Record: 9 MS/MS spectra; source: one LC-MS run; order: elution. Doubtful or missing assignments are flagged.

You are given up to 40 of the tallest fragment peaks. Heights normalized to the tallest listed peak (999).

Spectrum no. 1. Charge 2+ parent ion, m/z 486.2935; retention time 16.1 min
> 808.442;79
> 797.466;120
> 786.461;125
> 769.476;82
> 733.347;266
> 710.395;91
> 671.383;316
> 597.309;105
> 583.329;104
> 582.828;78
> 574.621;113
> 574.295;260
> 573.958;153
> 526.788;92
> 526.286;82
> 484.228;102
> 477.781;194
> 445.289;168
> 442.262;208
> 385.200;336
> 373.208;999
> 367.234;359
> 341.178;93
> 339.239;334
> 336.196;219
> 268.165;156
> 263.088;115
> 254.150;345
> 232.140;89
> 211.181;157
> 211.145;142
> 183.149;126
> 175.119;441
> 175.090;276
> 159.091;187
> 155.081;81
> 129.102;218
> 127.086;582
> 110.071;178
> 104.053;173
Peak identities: [(175.119, "y1"), (442.262, "y7-NH3++"), (477.781, "prec-NH3++"), (769.476, "a7"), (786.461, "y6-NH3"), (797.466, "b7")]
Peptide matches:
  APLRVPYR: 0.60

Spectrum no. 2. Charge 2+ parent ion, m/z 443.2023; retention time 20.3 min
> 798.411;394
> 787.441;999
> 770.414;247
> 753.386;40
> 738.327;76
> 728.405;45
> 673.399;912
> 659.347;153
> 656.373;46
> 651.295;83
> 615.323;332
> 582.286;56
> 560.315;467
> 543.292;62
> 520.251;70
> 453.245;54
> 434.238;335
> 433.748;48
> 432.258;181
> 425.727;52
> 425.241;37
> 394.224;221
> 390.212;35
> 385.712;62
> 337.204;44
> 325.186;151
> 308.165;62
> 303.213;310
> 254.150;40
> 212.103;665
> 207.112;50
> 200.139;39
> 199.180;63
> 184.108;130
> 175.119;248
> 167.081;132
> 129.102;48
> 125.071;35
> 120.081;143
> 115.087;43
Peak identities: [(120.081, "F immonium"), (129.102, "y1-H2O"), (200.139, "y2-H2O"), (207.112, "a2"), (520.251, "y6"), (651.295, "y7"), (738.327, "y8")]
Peptide matches:
  FSMGGMGAK: 0.90
Precursor error: +1.8 ppm
Stretches of unproven order: G4-K9

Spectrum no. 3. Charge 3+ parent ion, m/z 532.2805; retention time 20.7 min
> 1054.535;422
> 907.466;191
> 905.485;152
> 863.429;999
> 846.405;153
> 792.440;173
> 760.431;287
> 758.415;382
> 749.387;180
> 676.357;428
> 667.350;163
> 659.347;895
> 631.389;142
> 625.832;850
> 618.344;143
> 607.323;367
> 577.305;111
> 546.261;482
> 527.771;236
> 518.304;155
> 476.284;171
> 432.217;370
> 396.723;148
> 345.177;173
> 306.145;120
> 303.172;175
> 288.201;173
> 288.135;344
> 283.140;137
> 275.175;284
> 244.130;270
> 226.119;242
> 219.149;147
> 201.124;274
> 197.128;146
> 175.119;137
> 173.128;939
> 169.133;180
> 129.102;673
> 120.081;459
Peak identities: [(120.081, "F immonium"), (175.119, "y1"), (226.119, "b2-H2O"), (244.130, "b2"), (288.201, "y2"), (345.177, "b3"), (396.723, "y7++"), (476.284, "y4"), (527.771, "y9++"), (577.305, "y10++"), (607.323, "y5"), (625.832, "y11++"), (667.350, "y12-H2O++"), (676.357, "y12++"), (792.440, "y7"), (907.466, "y8"), (1054.535, "y9")]
Peptide matches:
  DKTPVFDGKMSTLR: 0.99
Precursor error: +0.7 ppm
Stretches of unproven order: D1-K2, G8-K9, S11-T12

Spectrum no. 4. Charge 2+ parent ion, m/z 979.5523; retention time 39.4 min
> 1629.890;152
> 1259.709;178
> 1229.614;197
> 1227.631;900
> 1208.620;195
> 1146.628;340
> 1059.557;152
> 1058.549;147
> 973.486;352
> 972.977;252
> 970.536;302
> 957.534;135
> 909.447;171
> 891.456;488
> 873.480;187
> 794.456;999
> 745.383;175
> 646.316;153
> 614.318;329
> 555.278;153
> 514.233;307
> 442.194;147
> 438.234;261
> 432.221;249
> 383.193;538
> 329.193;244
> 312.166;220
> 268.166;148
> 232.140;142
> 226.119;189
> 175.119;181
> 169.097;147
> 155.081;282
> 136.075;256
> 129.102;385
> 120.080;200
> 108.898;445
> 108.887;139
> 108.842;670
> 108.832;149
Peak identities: [(136.075, "Y immonium"), (175.119, "y1"), (232.140, "y2"), (268.166, "int IPG"), (312.166, "y3-NH3"), (329.193, "y3"), (794.456, "y14++"), (970.536, "prec-H2O++"), (1146.628, "y10"), (1259.709, "y11"), (1629.890, "b15")]
Peptide matches:
  AIADATRLPIMLYSIPGR: 0.90
Precursor error: +4.2 ppm
Stretches of unproven order: A1-D4, A5-R7, P9-I15

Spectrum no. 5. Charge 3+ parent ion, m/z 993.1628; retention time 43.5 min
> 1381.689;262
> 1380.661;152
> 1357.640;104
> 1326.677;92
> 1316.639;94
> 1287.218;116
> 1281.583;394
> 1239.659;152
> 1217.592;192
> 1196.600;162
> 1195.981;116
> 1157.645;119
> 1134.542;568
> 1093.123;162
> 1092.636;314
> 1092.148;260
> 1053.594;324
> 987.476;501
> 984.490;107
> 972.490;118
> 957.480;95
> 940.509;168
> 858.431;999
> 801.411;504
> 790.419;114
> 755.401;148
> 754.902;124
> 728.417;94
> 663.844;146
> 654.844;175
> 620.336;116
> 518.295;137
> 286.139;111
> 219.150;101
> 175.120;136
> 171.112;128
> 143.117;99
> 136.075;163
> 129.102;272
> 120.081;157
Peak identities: [(120.081, "F immonium"), (143.117, "int LG-CO"), (171.112, "int LG"), (175.120, "y1"), (518.295, "y4"), (620.336, "b12++"), (654.844, "b13-H2O++"), (663.844, "b13++"), (754.902, "b15-H2O++"), (755.401, "b15-NH3++"), (790.419, "b16-H2O++"), (801.411, "y7"), (858.431, "y8"), (940.509, "b9"), (987.476, "y9"), (1053.594, "b10"), (1134.542, "y10"), (1239.659, "b12"), (1281.583, "y11"), (1326.677, "b13"), (1380.661, "y12")]
Peptide matches:
  ALIEQADKALGESLSAVM(+15.99)FEGPGEELTR: 0.90
Precursor error: -2.8 ppm
Stretches of unproven order: A1-A9, G11-E12, L14-A16, P22-E24, E25-T27

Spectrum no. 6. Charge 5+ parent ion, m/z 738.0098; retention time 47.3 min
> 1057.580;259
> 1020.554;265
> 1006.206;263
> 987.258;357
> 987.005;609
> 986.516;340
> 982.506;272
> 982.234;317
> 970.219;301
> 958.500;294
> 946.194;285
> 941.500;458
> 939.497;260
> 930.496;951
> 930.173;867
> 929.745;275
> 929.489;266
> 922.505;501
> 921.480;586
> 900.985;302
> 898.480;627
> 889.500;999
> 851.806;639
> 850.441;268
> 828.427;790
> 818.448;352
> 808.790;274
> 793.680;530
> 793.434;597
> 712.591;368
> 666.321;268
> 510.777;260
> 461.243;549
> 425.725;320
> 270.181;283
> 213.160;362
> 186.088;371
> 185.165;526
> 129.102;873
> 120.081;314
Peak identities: [(120.081, "F immonium"), (129.102, "y1-H2O"), (185.165, "int VL-CO"), (213.160, "int VL"), (425.725, "b8++"), (461.243, "b9++"), (510.777, "b10++"), (666.321, "b6"), (808.790, "y23+++"), (828.427, "y8"), (850.441, "b8"), (889.500, "y25+++"), (921.480, "b9"), (922.505, "y26+++"), (941.500, "y9"), (946.194, "y27+++"), (1020.554, "b10")]
Peptide matches:
  KHAEEALAAVLESIKEGVQESGKVQIIGFGTFATK: 0.60

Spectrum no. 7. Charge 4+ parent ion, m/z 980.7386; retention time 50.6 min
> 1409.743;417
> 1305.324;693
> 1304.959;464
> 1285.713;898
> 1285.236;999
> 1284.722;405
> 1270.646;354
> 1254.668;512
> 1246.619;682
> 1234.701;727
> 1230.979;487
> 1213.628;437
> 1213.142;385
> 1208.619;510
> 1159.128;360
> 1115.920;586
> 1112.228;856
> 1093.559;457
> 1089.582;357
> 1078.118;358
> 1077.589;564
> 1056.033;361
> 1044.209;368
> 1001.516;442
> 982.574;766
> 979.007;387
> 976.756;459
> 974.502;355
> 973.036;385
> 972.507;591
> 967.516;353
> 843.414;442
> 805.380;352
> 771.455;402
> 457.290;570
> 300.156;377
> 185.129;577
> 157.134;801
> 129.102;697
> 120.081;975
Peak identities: [(120.081, "F immonium"), (157.134, "a2"), (185.129, "b2"), (300.156, "b3"), (457.290, "y4"), (771.455, "y6"), (967.516, "y25+++"), (1409.743, "y12")]
Peptide matches:
  IADGTEGFQTYMVSQDKDLGQLISSTCFLWKPGKR: 0.60

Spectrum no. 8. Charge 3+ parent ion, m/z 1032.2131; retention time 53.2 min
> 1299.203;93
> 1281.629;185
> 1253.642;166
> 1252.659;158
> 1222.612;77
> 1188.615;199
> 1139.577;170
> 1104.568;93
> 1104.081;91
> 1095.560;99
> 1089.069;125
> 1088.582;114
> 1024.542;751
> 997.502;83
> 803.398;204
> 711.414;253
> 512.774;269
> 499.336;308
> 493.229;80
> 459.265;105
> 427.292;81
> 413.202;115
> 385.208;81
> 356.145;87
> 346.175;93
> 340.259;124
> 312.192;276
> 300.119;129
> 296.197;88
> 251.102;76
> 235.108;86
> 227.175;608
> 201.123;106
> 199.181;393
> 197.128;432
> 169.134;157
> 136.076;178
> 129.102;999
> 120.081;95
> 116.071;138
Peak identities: [(116.071, "y1"), (136.076, "Y immonium"), (197.128, "y2-H2O"), (199.181, "a2"), (227.175, "b2"), (296.197, "int VPV"), (312.192, "y3"), (340.259, "b3"), (427.292, "b4"), (493.229, "int LSYE"), (1088.582, "y20++"), (1188.615, "y22++")]
Peptide matches:
  ILLSYEAEAENISTDDVIDHILTKVPVP: 0.90
Precursor error: +1.7 ppm
Stretches of unproven order: Y5-E6, A7-E8, A9-V25, P26-V27

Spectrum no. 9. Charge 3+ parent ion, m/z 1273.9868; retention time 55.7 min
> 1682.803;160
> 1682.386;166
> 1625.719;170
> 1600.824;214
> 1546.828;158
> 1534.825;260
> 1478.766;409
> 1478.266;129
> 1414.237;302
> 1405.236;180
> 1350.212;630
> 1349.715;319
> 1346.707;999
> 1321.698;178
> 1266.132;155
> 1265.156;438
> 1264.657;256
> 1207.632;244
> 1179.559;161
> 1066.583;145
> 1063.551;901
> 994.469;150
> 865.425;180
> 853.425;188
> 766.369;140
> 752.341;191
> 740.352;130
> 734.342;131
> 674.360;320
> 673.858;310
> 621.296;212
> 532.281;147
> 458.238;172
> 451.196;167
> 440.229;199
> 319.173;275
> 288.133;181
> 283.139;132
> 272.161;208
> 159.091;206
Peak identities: [(159.091, "W immonium"), (272.161, "b3"), (283.139, "int NPA"), (288.133, "int TW"), (319.173, "y3"), (440.229, "b4-H2O"), (451.196, "int TWY"), (458.238, "b4"), (532.281, "y10++"), (621.296, "b5"), (673.858, "y13++"), (674.360, "y13++ isotope"), (734.342, "b6-H2O"), (752.341, "b6"), (766.369, "y7"), (853.425, "y8"), (865.425, "b7"), (994.469, "b8"), (1063.551, "y10"), (1179.559, "b10"), (1207.632, "y24++"), (1264.657, "y25++"), (1265.156, "y25++ isotope"), (1346.707, "y13"), (1349.715, "y27++"), (1350.212, "y27++ isotope"), (1405.236, "y28-NH3++"), (1478.266, "y29++"), (1478.766, "y29++ isotope"), (1534.825, "y30++"), (1546.828, "y15")]
Peptide matches:
  AVTWYMLEQGINPADTAAVLESLPSVPLSFGKDGSR: 0.90
Precursor error: +5.1 ppm
Stretches of unproven order: A1-T3, P13-E21, S22-L23, P24-V26, P27-L28, F30-D33, G34-R36

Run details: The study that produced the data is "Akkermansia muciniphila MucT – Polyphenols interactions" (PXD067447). Organism: Akkermansia muciniphila ATCC BAA-835. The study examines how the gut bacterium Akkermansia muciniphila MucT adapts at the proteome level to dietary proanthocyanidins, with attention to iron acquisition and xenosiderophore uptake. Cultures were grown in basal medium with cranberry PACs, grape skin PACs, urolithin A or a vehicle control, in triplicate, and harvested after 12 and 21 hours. Conditions of this sample: strain: MucT (ATCC BAA-835); material: cells; medium: basal medium; treatment: vehicle control; time: 21 h. Digested with trypsin. The spectra come from Orbitrap Exploris 480, and fragmentation was by HCD.